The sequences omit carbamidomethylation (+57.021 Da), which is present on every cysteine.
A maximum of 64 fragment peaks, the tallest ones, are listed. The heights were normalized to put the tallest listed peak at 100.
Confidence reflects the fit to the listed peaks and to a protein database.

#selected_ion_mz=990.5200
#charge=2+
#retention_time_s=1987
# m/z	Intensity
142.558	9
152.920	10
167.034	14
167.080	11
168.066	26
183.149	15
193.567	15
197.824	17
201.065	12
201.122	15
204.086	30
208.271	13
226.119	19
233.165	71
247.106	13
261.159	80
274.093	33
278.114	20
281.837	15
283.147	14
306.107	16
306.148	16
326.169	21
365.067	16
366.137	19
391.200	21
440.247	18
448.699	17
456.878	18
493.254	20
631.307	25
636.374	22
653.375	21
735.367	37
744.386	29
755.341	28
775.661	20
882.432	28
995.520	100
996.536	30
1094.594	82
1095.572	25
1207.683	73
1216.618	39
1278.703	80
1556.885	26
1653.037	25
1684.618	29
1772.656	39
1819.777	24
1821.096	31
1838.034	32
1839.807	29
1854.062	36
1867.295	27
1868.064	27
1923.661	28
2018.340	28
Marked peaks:
233.165,a2
261.159,b2
735.367,y6
755.341,b6-NH3
882.432,y7
995.520,y8
1094.594,y9
1207.683,y10
1278.703,y11
Best match: LFYNYALVIFEMTNLK with an M+1 precursor
Confidence: 80%
Competing matches: LFYN[Deamidated]YALVIFEMTNLK (prob. 10%)
A deamidated peptide is hard to tell from a heavier isotope of the unmodified one.
Organism: Homo sapiens; Neutral mass: 1979.025 Da (M+1 peak)

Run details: Derived from Homo sapiens. Recorded for this sample: strain: HEK293T; material: virus-like particles; genotype: GAG-RNF41 bait. Proteins were digested with trypsin. Acquired with HCD fragmentation.